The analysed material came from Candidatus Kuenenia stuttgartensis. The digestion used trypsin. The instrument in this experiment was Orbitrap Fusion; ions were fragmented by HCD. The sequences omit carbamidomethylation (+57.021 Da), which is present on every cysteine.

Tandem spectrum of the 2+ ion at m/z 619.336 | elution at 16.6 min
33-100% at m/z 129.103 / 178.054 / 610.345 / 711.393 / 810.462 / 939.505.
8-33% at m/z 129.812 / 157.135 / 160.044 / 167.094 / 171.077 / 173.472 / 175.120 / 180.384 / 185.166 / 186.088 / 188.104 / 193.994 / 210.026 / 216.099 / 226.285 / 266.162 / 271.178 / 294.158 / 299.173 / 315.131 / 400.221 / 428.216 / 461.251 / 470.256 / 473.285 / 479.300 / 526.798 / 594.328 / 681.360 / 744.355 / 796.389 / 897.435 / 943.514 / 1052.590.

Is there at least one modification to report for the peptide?
Nope.

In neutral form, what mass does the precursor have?
It comes to 1236.657 Da, via (m/z − 1.00728) × 2.

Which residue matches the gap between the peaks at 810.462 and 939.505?
Gap 129.043: glutamate (E), residue mass 129.043.

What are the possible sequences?
- GGAIEVTHQAVR, probability 99%

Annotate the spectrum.
y(1) 175.12 | b(3) 186.09 | a(4) 271.18 | b(4) 299.17 | a(5) 400.22 | b(5) 428.22 | y(8)-H2O^2 461.25 | y(8)^2 470.26 | y(4) 473.29 | y(9)^2 526.80 | y(5) 610.35 | y(6) 711.39 | y(7) 810.46 | y(8) 939.51 | y(9) 1052.59